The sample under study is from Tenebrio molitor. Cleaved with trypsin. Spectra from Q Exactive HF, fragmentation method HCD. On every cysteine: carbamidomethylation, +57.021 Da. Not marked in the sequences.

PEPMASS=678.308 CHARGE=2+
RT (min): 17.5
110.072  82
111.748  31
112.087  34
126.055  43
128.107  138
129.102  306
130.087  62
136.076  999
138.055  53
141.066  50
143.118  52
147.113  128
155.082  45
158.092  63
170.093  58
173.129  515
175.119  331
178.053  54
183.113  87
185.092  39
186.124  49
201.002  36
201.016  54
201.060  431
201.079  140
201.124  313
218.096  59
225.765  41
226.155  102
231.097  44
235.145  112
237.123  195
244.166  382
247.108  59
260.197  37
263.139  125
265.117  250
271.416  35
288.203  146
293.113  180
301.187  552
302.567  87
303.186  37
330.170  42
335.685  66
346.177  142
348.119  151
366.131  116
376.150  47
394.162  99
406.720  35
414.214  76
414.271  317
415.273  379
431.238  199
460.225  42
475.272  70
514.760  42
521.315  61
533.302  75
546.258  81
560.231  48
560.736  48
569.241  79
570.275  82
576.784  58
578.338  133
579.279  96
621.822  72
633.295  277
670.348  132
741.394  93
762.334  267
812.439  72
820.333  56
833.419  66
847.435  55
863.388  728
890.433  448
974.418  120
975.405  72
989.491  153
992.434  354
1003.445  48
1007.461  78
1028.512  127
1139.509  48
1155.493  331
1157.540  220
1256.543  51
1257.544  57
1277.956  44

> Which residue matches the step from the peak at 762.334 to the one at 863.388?
The distance between the peaks is 101.054, which fits the residue mass of threonine (T), 101.048.

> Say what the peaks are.
112.087 immonium R-NH3 | 136.076 immonium Y | 158.092 y1-NH3 | 173.129 a2 | 175.119 y1 | 183.113 b2-H2O | 201.124 b2 | 346.177 b3-H2O | 376.150 internal TYE-H2O | 394.162 internal TYE | 414.214 y3-NH3 | 431.238 y3 | 569.241 y9-H2O^2 | 633.295 y5 | 762.334 y6 | 863.388 y7 | 974.418 y8-H2O | 975.405 y8-NH3 | 992.434 y8 | 1155.493 y9 | 1256.543 y10 | 1257.544 y10 M+1

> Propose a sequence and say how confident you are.
VTYETESDQQR (0.99)

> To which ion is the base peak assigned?
The peak at m/z 136.076 is the ion immonium Y, which here means the immonium ion of tyrosine.